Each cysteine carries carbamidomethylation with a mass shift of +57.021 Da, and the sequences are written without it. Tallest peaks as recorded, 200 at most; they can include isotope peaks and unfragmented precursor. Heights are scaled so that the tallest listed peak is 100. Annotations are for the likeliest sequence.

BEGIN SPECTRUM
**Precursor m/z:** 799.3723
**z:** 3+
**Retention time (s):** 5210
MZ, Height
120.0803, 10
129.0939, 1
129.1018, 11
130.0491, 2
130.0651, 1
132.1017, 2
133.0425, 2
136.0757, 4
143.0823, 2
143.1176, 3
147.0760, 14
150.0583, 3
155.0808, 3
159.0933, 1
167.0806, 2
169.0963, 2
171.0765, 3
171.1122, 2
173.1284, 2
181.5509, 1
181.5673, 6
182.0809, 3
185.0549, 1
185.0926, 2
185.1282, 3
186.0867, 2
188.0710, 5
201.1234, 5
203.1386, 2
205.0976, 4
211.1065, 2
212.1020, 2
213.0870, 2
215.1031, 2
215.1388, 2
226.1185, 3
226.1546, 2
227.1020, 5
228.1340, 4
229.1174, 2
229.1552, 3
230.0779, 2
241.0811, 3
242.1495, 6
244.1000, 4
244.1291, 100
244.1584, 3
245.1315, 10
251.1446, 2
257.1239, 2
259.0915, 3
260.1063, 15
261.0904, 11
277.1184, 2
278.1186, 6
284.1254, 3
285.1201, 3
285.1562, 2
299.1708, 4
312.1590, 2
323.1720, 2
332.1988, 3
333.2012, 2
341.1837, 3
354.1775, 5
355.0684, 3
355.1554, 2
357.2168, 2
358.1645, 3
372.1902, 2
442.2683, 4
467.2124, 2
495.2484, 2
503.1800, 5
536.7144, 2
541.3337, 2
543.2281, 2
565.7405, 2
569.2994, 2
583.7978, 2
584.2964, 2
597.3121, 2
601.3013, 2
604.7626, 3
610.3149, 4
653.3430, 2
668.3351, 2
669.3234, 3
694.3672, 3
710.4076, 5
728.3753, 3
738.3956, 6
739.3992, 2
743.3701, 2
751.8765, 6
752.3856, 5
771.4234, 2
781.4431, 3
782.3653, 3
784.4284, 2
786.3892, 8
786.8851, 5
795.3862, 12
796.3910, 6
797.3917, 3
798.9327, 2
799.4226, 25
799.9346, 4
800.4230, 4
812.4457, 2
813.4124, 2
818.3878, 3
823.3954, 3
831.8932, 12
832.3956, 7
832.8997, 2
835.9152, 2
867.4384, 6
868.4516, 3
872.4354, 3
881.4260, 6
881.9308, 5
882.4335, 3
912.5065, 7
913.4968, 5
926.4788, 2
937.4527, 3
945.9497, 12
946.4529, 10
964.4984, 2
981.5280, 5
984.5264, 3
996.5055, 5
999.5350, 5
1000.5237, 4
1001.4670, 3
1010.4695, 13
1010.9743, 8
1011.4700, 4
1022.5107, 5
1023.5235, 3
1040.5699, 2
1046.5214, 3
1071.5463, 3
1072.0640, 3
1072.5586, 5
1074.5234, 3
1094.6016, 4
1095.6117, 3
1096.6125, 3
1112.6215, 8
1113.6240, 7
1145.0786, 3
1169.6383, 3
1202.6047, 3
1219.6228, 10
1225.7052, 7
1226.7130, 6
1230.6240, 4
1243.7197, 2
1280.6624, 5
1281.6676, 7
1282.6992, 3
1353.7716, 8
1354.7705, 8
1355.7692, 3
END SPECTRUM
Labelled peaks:
immonium F	120.08
immonium C(cam)	133.04
y1	150.06
immonium W	159.09
y2-H2O	260.11
y2-NH3	261.09
y2	278.12
int(PAD)	284.13
int(VEE)	358.16
int(PADCV)	543.23
b11++	610.31
b13++	694.37
b14-NH3++	743.37
b14++	751.88
b15++	831.89
b15++ isotope	832.40
b15++ 2nd isotope	832.90
b16++	881.43
b16++ isotope	881.93
b16++ 2nd isotope	882.43
b17++	945.95
b17++ isotope	946.45
b18-H2O++	1001.47
b18++	1010.47
b18++ isotope	1010.97
b18++ 2nd isotope	1011.47
b10	1072.56
b11-NH3	1202.60
b11	1219.62
Potential peptides:
- EGTVKGRTGWFPADCVEEVQM (0.99)
PTMs: only the fixed ones | Formula: C103H158N28O34S2 | Calculated mass: 2395.0937 Da | Mass error: +0.6 ppm | Matched intensity: 23% | Backbone bonds with an ion: 10 of 20 | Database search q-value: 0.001 | Protein match: SH3 and multiple ankyrin repeat domains protein 3 (SHANK3, Q9BYB0) | Cleavage: one end was not made by the enzyme

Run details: The sample was prepared from Homo sapiens. Enzyme: chymotrypsin. MS instrument: Orbitrap Eclipse | fragmentation: HCD.